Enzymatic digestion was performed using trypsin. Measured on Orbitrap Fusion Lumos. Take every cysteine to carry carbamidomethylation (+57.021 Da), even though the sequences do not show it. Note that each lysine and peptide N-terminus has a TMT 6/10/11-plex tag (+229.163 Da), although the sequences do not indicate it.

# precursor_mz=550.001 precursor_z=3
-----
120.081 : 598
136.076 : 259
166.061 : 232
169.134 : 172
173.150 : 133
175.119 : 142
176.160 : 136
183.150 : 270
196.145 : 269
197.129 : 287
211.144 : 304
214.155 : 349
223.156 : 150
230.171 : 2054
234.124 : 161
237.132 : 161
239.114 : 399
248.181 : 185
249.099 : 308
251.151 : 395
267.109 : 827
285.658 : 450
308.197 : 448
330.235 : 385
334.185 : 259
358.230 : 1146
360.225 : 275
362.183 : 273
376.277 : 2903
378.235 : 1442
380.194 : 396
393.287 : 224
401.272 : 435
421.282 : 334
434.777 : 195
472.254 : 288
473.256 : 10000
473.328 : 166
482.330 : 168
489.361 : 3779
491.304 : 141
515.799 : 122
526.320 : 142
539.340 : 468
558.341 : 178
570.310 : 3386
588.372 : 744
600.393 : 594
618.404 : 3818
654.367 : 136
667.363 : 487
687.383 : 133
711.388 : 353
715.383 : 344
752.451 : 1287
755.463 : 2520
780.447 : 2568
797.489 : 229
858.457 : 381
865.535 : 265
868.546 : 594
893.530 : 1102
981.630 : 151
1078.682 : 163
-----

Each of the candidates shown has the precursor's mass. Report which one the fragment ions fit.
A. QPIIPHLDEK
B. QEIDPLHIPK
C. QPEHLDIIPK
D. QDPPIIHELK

Answer: D
Matched ions (b and y): 2 for A, 4 for B, 3 for C and 17 for D.

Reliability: 99%
Fragment matches: int PI-28 = 183.15; int PI = 211.14; int IH-28 = 223.16; cleaved tag = 230.17; int HE-28 = 239.11; int HE-18 = 249.10; int IH = 251.15; int HE = 267.11; int PPI = 308.20; a1 = 330.24; b1 = 358.23; int IHE-18 = 362.18; y1 = 376.28; y4^2+ = 378.24; int IHE = 380.19; int PPII = 421.28; y5^2+ = 434.78; b2 = 473.26; y2 = 489.36; b7^2+ = 515.80; int PPIIH = 558.34; b3 = 570.31; y8^2+ = 588.37; y3-18 = 600.39; y3 = 618.40; b4 = 667.36; int PPIIHE = 687.38; a5 = 752.45; y4 = 755.46; b5 = 780.45; a6 = 865.54; y5 = 868.55; b6 = 893.53; y6 = 981.63; y7 = 1078.68